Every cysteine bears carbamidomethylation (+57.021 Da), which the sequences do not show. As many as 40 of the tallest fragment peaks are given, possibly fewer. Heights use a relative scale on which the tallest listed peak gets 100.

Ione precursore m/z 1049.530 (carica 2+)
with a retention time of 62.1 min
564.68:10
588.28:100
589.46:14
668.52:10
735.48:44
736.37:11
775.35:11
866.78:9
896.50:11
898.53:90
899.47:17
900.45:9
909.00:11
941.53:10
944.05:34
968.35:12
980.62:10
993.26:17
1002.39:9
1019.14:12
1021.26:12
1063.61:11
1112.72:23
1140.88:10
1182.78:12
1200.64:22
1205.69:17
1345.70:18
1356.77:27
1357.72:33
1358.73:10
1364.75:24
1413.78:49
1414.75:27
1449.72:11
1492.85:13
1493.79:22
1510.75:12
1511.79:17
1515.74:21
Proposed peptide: LVGEGQTGPFTIYFPTNEK, 90%
Formula: C97H144N22O30 | Backbone bonds with an ion: 7 of 18 | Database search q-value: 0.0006 | Protein: Aconitate hydratase (TCDM_02343, V5B6G9) | Species: Trypanosoma cruzi | Order taken from the database: V2-T7, P9-F10, T11-I12, P15-K19
Fragment ions: y5 at 588.28; y5 iso1 at 589.46; b7-NH3 at 668.52; y6 at 735.48; y6 iso1 at 736.37; y7 at 898.53; y7 iso1 at 899.47; y18^2 at 993.26; y9 at 1112.72; b12-H2O at 1182.78; b12 at 1200.64; b13-H2O at 1345.70; y11 at 1356.77; y12 at 1413.78; y12 iso1 at 1414.75; b14-H2O at 1492.85; b14-NH3 at 1493.79; b14 at 1510.75

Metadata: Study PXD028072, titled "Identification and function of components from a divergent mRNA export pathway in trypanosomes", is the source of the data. Taxon: Trypanosoma cruzi Dm28c. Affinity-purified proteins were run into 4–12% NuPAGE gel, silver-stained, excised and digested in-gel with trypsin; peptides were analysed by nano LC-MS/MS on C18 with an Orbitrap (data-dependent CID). Recorded for this sample: strain: Dm28c; genotype: wild type. The sample was digested using trypsin. Which instrument? LTQ Orbitrap XL ETD. Fragments were measured at unit resolution, so match them within 0.5 m/z.